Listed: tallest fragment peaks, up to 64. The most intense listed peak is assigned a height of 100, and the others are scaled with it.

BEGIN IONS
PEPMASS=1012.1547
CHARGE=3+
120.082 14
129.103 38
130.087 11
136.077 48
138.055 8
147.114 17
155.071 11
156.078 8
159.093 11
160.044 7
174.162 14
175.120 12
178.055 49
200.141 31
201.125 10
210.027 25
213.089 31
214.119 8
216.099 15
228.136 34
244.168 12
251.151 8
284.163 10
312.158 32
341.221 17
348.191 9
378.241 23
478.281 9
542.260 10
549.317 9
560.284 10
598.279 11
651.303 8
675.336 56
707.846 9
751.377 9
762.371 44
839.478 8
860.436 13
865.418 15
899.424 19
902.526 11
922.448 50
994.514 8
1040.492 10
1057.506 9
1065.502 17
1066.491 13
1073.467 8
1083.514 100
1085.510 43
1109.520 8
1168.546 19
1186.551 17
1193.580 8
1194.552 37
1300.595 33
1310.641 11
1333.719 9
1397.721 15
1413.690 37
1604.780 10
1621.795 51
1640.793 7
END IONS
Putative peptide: NLLHADSNGYTNLPDVVQPSHSPTENSK
Estimated probability: 99%
Other candidates: none close
Chemical formula: C129H200N38O47; Calculated mass: 3033.4428 Da; Mass error: -0.2 ppm; Backbone bonds with an ion: 18 of 27; Protein match: Misshapen-like kinase 1 (MINK1, Q8N4C8); Taxon: Homo sapiens; Order not shown by the fragments: N1-L2, D6-S7, P14-V16, V17-Q18, P19-S20, P23-E25, N26-S27
Fragment ions:
y1+	147.114
y3+	348.191
y6+	675.336
y7+	762.371
y8+	899.424
y10+	1083.514
y10++	542.260
y12+	1310.641
y15+	1621.795
b2+	228.136
b3+	341.221
b4+	478.281
b5+	549.317
b7+	751.377
b8+	865.418
b9+	922.448
b10+	1085.510
b11+	1186.551
b12+	1300.595
b13+	1413.690
y1-H2O+	129.103
y1-NH3+	130.087
y10-H2O+	1065.502
y10-NH3+	1066.491
y11-NH3+	1194.552
y15-NH3+	1604.780
b11-H2O+	1168.546
a2+	200.141
internal-PD	213.089
internal-TN	216.099
internal-LH	251.151
internal-PDV	312.158
immonium Y	136.077

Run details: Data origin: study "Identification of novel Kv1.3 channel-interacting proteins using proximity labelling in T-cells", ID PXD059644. The sample originates from Homo sapiens. Sample conditions: strain: Jurkat clone E6-1; material: cells; medium: RPMI-1640 with 10% FBS. Enzyme: trypsin. Instrument for these spectra: Q Exactive. These are deconvoluted peaks, so an ion of higher charge, the precursor included, can appear at its 1+ m/z.